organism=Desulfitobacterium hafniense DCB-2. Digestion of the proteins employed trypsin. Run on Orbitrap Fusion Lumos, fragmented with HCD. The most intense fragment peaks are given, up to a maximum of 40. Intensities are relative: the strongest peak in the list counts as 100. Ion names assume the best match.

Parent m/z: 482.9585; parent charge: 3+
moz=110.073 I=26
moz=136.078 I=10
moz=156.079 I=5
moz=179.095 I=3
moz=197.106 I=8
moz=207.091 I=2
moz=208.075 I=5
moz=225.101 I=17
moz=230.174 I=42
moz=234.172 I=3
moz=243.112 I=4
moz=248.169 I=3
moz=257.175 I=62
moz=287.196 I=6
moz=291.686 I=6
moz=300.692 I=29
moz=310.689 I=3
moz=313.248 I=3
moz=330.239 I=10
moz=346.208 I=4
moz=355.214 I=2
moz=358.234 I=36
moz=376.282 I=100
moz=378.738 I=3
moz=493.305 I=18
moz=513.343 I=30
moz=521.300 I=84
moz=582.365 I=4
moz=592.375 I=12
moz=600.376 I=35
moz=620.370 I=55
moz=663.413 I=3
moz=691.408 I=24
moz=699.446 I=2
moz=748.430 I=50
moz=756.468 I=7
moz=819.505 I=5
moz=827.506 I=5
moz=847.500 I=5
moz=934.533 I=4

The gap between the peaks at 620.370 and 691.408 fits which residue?
Difference 71.038, in line with alanine (A) (residue mass 71.037).

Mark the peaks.
imm. H = 110.07 | imm. Y = 136.08 | int SH-CO = 197.11 | int SH-H2O = 207.09 | int SH = 225.10 | whole tag = 230.17 | y2²⁺ = 257.18 | b1 = 287.20 | y3-H2O²⁺ = 291.69 | y3²⁺ = 300.69 | a2 = 330.24 | b2 = 358.23 | y1 = 376.28 | y5²⁺ = 378.74 | a3 = 493.31 | y2 = 513.34 | b3 = 521.30 | y3-H2O = 582.37 | a4 = 592.38 | y3 = 600.38 | b4 = 620.37 | a5 = 663.41 | b5 = 691.41 | y4 = 699.45 | b6 = 748.43 | y5 = 756.47 | a7 = 819.51 | y6 = 827.51 | b7 = 847.50 | b8 = 934.53

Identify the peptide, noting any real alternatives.
[TMT6plex]-GAYVAGVSHK[TMT6plex]
Match confidence: very high
Other contenders: nothing close

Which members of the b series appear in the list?
b1, b2, b3, b4, b5, b6, b7 and b8.

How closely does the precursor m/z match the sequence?
The m/z calculates to 482.9538, so the error is +9.7 ppm.

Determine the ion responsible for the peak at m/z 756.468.
The peak at m/z 756.468 is assigned to y5, which represents the last 5 residues (GVSHK), charge 1+.